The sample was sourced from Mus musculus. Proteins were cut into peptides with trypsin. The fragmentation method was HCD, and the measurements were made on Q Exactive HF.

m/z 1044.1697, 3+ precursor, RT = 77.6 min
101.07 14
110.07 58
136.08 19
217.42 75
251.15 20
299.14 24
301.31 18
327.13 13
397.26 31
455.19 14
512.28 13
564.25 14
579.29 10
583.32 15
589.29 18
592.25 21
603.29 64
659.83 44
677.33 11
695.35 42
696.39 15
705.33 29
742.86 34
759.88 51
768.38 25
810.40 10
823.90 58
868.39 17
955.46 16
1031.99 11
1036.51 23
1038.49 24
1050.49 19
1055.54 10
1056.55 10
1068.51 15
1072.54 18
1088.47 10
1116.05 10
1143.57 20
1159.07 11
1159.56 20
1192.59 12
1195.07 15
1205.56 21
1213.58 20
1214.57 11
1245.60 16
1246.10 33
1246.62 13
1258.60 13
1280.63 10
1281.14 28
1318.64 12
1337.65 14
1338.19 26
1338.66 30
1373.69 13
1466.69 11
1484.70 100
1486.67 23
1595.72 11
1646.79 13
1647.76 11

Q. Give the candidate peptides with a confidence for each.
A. {"YYQHLYSIHLAEQPEDSTMQLADHIK": "99%"}

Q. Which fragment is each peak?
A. 101.07 [Q immonium], 110.07 [H immonium], 136.08 [Y immonium], 251.15 [int(HL)], 299.14 [a2], 327.13 [b2], 397.26 [y3], 455.19 [b3], 512.28 [y4], 564.25 [a4], 583.32 [y5], 592.25 [b4], 603.29 [b9 2+], 659.83 [b10 2+], 677.33 [a5], 695.35 [b11 2+], 705.33 [b5], 742.86 [y13 2+], 759.88 [b12 2+], 823.90 [b13 2+], 868.39 [b6], 1031.99 [y18 2+], 1038.49 [precursor-NH3 3+], 1050.49 [b8-H2O], 1056.55 [y9], 1068.51 [b8], 1143.57 [y10], 1205.56 [b9], 1213.58 [y21 2+], 1258.60 [y11], 1318.64 [b10], 1338.66 [y23 2+], 1466.69 [y13-H2O], 1484.70 [y13], 1595.72 [y14-NH3], 1646.79 [b13]